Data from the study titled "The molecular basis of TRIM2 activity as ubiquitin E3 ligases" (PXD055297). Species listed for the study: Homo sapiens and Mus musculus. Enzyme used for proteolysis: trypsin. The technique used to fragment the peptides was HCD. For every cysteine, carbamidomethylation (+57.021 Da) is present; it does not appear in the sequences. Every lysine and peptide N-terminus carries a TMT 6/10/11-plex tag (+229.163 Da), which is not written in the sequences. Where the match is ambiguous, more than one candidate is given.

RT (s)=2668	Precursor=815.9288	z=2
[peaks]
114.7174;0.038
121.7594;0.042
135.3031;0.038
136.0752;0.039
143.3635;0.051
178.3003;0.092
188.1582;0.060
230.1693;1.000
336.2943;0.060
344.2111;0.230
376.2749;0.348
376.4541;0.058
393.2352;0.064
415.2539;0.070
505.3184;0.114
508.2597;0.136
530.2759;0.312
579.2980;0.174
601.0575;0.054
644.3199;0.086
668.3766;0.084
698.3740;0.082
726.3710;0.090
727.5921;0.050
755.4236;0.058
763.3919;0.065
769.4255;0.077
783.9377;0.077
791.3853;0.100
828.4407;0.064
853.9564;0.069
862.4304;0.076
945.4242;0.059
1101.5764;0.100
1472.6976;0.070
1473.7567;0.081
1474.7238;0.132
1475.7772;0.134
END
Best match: NADGGFATYEK
Chance of being right: 0.99
Modifications: only the fixed ones
Monoisotopic mass: 1629.8404 Da
Bond coverage: 9 of 10
From protein: Lanosterol synthase (Lss, Q8BLN5)
Residues: 496-506
Protein's organism: Mus musculus
Precursor neutral mass: 1629.843 Da
Residues the ladder does not order: none
Peak annotations:
| m/z | ion |
|---|---|
| 136.0752 | Imm-Y |
| 230.1693 | whole tag |
| 344.2111 | b1 |
| 376.2749 | y1 |
| 415.2539 | b2 |
| 505.3184 | y2 |
| 530.2759 | b3 |
| 644.3199 | b5 |
| 668.3766 | y3 |
| 763.3919 | a6 |
| 769.4255 | y4 |
| 791.3853 | b6 |
| 862.4304 | b7 |
| 1101.5764 | y8 |